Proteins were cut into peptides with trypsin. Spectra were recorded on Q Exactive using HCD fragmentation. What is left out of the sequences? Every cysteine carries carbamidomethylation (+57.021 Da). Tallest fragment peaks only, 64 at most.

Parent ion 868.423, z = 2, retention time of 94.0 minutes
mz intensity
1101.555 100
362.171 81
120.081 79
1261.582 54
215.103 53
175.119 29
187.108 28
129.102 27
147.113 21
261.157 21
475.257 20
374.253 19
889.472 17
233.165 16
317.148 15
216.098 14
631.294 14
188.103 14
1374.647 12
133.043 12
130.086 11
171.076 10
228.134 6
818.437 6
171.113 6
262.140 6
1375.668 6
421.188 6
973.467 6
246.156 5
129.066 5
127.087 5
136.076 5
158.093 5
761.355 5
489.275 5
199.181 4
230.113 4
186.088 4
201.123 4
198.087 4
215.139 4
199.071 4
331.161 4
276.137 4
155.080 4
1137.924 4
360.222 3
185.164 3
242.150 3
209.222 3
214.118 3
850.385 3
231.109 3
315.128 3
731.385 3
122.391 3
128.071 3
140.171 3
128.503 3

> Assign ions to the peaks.
y1 +K at 147.113, y3 +AR at 374.253, y4 +D at 489.275, y7 +SLE at 818.437, y8 +A at 889.472, y10 +PD at 1101.555, y11 +C at 1261.582, y11^2 at 631.294, b2 +DV at 215.103, b3 +F at 362.171, b4 +I at 475.257, y1-H2O at 129.102, y1-NH3 at 130.086, a2 at 187.108, internal SL at 201.123, internal FI-CO at 233.165, internal FI at 261.157, internal FIC at 421.188, imm(F) at 120.081, imm(C(cam)) at 133.043

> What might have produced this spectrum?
{"DVFICPDASLEDARK": "firm, 99%"}

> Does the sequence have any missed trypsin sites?
1 missed, following R14.